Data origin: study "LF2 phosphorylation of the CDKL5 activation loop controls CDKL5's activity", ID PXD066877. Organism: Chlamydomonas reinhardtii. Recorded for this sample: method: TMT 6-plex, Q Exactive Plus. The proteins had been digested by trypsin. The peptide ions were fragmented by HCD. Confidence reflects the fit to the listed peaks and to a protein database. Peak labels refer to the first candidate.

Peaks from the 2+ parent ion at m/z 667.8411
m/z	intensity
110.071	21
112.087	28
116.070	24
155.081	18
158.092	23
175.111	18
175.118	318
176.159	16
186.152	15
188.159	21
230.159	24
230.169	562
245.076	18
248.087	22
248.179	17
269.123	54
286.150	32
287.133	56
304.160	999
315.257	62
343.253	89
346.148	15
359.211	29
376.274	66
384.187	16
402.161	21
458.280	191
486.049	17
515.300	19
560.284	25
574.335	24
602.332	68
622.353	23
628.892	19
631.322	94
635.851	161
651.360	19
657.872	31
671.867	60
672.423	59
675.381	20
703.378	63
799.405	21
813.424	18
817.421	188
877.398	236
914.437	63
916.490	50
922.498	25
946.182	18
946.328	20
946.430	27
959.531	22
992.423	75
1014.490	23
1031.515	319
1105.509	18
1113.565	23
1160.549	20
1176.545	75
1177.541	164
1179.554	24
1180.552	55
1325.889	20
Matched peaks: 112.087 = immonium R-NH3, 158.092 = y1-NH3, 175.118 = y1, 230.169 = cleaved tag, 245.076 = int. DE, 286.150 = y2-H2O, 287.133 = y2-NH3, 304.160 = y2, 315.257 = a1, 343.253 = b1, 402.161 = y3-NH3, 458.280 = b2, 515.300 = b3, 574.335 = a4, 602.332 = b4, 675.381 = a5, 703.378 = b5, 799.405 = b6-H2O, 817.421 = b6, 877.398 = y8, 916.490 = b7, 992.423 = y9, 1014.490 = b8-NH3, 1031.515 = b8, 1160.549 = b9
Sequence: [TMT6plex]-LDGSTNVDER
Estimated probability: 99%
Modifications: a TMT 6/10/11-plex tag on the N-terminus
Molecular formula: C51[13C]4H92N15[15N]O22
Theoretical neutral mass: 1333.6677 Da
Mass error: -0.0 ppm
Share of listed intensity explained: 71%
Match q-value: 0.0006
Taxon: Chlamydomonas reinhardtii
Order not shown by the fragments: none